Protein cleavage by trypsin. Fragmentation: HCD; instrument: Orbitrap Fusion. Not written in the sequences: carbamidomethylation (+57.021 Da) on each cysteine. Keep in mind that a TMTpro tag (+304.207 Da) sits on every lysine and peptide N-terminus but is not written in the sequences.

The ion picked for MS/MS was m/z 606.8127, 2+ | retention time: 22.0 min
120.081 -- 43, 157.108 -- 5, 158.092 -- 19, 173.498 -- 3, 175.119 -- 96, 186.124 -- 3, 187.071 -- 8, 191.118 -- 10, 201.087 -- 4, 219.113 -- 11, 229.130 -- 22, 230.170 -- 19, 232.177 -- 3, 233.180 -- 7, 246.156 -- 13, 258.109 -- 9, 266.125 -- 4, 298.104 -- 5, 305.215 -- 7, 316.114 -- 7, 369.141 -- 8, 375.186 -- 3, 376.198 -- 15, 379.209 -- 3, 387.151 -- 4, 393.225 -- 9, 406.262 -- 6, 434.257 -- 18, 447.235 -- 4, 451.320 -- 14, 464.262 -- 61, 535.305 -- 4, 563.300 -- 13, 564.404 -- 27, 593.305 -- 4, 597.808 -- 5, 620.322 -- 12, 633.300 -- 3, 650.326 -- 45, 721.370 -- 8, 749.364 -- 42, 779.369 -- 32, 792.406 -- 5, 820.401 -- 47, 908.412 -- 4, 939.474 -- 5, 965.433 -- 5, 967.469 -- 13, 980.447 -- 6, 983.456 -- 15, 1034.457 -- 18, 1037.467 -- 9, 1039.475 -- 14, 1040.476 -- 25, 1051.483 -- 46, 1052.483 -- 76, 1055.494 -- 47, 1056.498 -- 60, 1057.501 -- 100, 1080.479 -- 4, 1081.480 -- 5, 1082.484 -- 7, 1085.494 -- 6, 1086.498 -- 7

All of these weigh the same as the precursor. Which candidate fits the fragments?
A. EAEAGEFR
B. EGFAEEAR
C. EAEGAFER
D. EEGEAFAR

D
Matched b and y ions: 3 for A, 5 for B, 3 for C and 13 for D.

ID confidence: firm, 99%
Fragment assignments:
175.12  y1
464.26  y4
820.40  b5
650.33  y6
120.08  immonium F
749.36  b4
779.37  y7
229.13  y2-NH3
158.09  y1-NH3
434.26  b1
376.20  y3-NH3
246.16  y2
967.47  b6
563.30  b2
620.32  b3
219.11  internal AF
191.12  internal AF-CO
258.11  internal GEA
393.23  y3
721.37  a4
187.07  internal EG
316.11  internal EGE
305.22  tag ion
406.26  a1
298.10  internal EGE-H2O
792.41  a5
597.81  prec-H2O^2+
939.47  a6
157.11  y1-H2O
447.24  y4-NH3
387.15  internal EGEA
535.31  a2
201.09  internal EA
593.31  y5
633.30  y6-NH3